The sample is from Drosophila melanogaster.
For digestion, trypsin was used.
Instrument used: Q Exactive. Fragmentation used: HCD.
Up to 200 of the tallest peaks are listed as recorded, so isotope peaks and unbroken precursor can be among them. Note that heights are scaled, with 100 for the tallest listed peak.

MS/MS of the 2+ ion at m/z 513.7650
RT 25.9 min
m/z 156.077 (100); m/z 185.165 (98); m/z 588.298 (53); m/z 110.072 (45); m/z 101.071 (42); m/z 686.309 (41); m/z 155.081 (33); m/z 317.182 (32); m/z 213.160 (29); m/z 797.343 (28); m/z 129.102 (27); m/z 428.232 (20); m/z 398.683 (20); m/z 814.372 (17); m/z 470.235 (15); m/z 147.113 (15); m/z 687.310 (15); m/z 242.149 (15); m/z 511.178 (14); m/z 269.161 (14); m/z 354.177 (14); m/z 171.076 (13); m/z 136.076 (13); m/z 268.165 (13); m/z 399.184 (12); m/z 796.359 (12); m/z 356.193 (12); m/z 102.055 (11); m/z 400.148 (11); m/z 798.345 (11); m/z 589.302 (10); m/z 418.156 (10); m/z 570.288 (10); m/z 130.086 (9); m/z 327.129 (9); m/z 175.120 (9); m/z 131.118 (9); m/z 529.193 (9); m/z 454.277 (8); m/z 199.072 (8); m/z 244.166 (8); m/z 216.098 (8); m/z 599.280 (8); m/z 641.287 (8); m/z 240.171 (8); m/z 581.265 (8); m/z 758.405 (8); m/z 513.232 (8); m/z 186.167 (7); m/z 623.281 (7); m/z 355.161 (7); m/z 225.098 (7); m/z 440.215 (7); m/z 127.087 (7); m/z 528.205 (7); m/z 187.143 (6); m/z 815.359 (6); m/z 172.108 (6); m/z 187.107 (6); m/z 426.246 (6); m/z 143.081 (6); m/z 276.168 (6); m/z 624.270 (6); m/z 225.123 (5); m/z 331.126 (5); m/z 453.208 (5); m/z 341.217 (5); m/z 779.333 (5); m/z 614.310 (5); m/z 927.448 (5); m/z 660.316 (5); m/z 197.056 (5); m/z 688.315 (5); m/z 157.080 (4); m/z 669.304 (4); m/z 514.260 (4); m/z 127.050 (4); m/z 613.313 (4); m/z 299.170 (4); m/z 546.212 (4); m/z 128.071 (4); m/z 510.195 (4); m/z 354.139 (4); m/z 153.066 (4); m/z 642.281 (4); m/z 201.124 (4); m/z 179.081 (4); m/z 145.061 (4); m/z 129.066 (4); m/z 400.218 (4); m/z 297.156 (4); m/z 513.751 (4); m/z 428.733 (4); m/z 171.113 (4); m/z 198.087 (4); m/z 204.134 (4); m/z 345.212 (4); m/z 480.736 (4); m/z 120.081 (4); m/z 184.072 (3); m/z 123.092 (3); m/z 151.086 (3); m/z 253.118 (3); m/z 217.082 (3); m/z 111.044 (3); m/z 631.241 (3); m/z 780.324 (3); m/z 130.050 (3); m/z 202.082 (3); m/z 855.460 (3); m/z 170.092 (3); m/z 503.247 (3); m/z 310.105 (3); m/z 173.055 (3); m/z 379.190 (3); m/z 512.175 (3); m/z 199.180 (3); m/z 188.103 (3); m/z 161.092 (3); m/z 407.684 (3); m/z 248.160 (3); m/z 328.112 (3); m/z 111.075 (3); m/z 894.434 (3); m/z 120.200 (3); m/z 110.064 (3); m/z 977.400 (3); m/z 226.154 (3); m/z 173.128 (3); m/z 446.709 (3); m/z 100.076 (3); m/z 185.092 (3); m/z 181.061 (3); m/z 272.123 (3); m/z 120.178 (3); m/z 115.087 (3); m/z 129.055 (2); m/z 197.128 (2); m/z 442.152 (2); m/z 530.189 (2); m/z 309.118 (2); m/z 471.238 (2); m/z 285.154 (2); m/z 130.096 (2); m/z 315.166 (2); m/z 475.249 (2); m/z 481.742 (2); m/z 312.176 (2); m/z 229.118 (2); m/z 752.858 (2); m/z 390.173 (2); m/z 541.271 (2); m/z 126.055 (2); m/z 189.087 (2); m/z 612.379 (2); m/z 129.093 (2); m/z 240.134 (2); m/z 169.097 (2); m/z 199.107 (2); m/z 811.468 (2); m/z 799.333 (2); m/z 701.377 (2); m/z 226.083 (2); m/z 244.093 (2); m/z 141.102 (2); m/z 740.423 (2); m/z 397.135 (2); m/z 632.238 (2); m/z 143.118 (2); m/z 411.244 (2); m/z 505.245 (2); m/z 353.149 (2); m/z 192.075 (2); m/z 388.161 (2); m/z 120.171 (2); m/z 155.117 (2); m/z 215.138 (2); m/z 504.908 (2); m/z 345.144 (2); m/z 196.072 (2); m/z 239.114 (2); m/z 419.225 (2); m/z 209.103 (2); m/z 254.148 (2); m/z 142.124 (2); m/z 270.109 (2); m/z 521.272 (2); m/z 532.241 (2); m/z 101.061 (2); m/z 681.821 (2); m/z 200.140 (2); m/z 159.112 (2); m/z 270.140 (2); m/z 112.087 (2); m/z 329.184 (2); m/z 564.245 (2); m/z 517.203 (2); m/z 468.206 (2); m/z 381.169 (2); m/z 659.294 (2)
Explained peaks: 101.071 [Imm-Q], 102.055 [Imm-E], 110.072 [Imm-H], 111.075 [Imm-H 13C], 156.077 [y1], 157.080 [y1 13C], 185.165 [a2], 186.167 [a2 13C], 213.160 [b2], 269.161 [y2], 297.156 [int. NSI-H2O], 315.166 [int. NSI], 329.184 [int. LQS], 331.126 [int. SEN], 341.217 [b3], 356.193 [y3], 398.683 [y7-H2O++], 399.184 [y7-H2O++ 13C], 407.684 [y7++], 418.156 [int. SENS], 453.208 [y4-NH3], 470.235 [y4], 471.238 [y4 13C], 505.245 [precursor-NH3++], 581.265 [y5-H2O], 599.280 [y5], 686.309 [y6], 687.310 [y6 13C], 688.315 [y6 13C2], 796.359 [y7-H2O], 797.343 [y7-NH3], 798.345 [y7-NH3 13C], 814.372 [y7], 927.448 [y8]
Candidates, best first: {"VLQSENSIH": "near certain"}
Molecular formula: C43H71N13O16
Explained intensity: 42%
Cleavages seen: 8 of 8
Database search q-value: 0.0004